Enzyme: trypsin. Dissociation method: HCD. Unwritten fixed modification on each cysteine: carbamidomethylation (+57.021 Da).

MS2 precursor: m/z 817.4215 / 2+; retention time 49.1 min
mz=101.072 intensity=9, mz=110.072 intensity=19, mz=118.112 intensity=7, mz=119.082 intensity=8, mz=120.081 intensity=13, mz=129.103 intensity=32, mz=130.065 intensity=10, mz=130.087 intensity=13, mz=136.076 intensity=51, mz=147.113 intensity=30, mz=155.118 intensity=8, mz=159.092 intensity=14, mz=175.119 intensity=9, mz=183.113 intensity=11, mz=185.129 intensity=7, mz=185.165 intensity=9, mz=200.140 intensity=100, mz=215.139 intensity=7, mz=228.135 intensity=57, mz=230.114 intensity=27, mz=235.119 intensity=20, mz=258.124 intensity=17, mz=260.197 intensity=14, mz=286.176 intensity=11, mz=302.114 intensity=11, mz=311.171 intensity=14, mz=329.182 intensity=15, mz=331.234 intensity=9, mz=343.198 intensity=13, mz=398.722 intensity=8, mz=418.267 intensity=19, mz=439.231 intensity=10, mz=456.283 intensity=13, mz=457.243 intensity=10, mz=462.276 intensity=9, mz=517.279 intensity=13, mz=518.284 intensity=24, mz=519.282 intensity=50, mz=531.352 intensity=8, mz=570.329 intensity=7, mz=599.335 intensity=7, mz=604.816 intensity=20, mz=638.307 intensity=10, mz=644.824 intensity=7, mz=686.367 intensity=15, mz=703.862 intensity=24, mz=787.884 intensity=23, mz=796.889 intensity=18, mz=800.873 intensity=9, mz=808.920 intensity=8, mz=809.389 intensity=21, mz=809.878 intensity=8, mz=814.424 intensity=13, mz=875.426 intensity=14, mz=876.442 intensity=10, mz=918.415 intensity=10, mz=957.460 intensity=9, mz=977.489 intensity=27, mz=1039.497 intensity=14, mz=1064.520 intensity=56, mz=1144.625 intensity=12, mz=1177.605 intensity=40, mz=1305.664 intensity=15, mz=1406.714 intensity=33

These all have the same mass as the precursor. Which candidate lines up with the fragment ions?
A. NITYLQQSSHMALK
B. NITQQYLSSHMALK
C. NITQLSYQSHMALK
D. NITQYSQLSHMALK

NITQLSYQSHMALK, listed as C. Matched ions (b and y): 11 for A, 13 for B, 17 for C and 13 for D.

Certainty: confident, 99%
Labelled peaks: 147.113 -> y1 | 260.197 -> y2 | 331.234 -> y3 | 462.276 -> y4 | 599.335 -> y5 | 686.367 -> y6 | 814.424 -> y7 | 977.489 -> y8 | 1064.520 -> y9 | 1177.605 -> y10 | 1305.664 -> y11 | 1406.714 -> y12 | 703.862 -> y12(2+) | 228.135 -> b2 | 329.182 -> b3 | 457.243 -> b4 | 570.329 -> b5 | 129.103 -> y1-18 | 130.087 -> y1-17 | 644.824 -> y11-17(2+) | 311.171 -> b3-18 | 439.231 -> b4-18 | 200.140 -> a2 | 185.129 -> internal AL | 215.139 -> internal IT | 230.114 -> internal TQ | 343.198 -> internal ITQ | 456.283 -> internal ITQL | 101.072 -> imm Q | 110.072 -> imm H | 136.076 -> imm Y